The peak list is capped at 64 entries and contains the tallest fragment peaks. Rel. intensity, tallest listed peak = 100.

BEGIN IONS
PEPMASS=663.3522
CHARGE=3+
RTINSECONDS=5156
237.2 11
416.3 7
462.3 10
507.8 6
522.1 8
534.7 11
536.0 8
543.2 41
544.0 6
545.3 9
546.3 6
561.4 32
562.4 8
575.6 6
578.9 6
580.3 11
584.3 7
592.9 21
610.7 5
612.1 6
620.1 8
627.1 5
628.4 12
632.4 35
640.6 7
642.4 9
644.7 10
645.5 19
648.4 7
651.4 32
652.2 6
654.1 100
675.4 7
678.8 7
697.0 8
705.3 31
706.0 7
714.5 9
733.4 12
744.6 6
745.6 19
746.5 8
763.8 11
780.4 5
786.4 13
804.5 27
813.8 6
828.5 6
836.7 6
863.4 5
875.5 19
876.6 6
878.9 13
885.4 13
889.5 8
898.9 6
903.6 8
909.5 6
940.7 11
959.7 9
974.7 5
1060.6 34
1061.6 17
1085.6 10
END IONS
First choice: [Carbamidomethyl]-KSTDALLNNAVATAVETGR
Confidence: 40%
Competing matches: K[Carbamidomethyl]STDALLNNAVATAVETGR (confidence 20%); KSTD[Carbamidomethyl]ALLNNAVATAVETGR (confidence 10%); anything else (confidence 30%)
The doubt is over which residue is modified.
Annotated peaks (best match):
y_4: 462.3
b_9²⁺: 507.8
y_11-H2O²⁺: 536.0
b_10²⁺: 543.2
y_5: 561.4
y_5+i: 562.4
b_11²⁺ or y_12-H2O²⁺: 592.9
b_12²⁺: 628.4
y_6: 632.4
a_6: 645.5
b_14²⁺: 714.5
y_7: 733.4
b_7: 786.4
y_8: 804.5
b_16²⁺: 828.5
b_17²⁺: 878.9
y_9: 903.6
y_10: 974.7
b_10: 1085.6

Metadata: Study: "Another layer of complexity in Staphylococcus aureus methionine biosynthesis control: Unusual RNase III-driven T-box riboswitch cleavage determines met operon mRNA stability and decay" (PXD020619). This sample is of Staphylococcus aureus subsp. aureus str. Newman origin. The sample: strain: Newman; material: cells; medium: chemically defined medium without methionine; treatment: methionine addition after methionine deprivation; dose: 10 mM methionine; time: 60 min after methionine addition; method: Orbitrap Elite, label-free. Digested with trypsin. Fragment ions were generated by CID. Fragment masses are of low resolution, good to about 0.5 m/z.